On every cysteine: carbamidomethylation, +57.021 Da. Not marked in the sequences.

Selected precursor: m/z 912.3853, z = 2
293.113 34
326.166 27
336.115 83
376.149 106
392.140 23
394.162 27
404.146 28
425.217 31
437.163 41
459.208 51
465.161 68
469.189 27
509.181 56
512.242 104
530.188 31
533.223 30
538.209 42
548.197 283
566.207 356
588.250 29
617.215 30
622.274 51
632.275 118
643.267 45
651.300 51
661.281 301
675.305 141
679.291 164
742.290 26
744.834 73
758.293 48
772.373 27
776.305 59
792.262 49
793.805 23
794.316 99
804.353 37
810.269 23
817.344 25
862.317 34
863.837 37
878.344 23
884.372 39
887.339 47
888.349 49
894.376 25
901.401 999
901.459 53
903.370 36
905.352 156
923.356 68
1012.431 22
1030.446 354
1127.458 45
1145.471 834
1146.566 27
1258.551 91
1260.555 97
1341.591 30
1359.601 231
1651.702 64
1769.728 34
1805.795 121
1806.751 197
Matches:
#1 GDYETIDEPEYSYSR: firm, 99%
Modifications: none
Formula: C79H110N18O32
Calculated monoisotopic mass: 1822.7534 Da
Error: +1.5 ppm
Matched intensity: 78%
Bond coverage: 11 of 14
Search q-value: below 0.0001
Measured neutral mass: 1822.756 Da
Peak annotations: 901.40 = y7, 1145.47 = y9, 566.21 = b5, 1030.45 = y8, 661.28 = b6-H2O, 548.20 = b5-H2O, 1359.60 = y11, 679.29 = b6, 905.35 = b8-H2O, 675.31 = y5, 376.15 = internal YET-H2O, 512.24 = y4, 794.32 = b7, 1258.55 = y10, 336.12 = b3, 744.83 = y12^2, 923.36 = b8, 465.16 = b4, 1651.70 = y13, 776.31 = b7-H2O, 651.30 = a6, 459.21 = internal ETID, 1127.46 = y9-H2O, 538.21 = a5, 437.16 = a4, 884.37 = y7-NH3, 804.35 = y6, 903.37 = precursor-H2O^2, 293.11 = internal YE, 425.22 = y3, 1341.59 = y11-H2O, 394.16 = internal YET, 817.34 = y13-H2O^2, 1012.43 = y8-H2O

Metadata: The peptides come from proteins digested with trypsin. Instrument used: timsTOF Pro.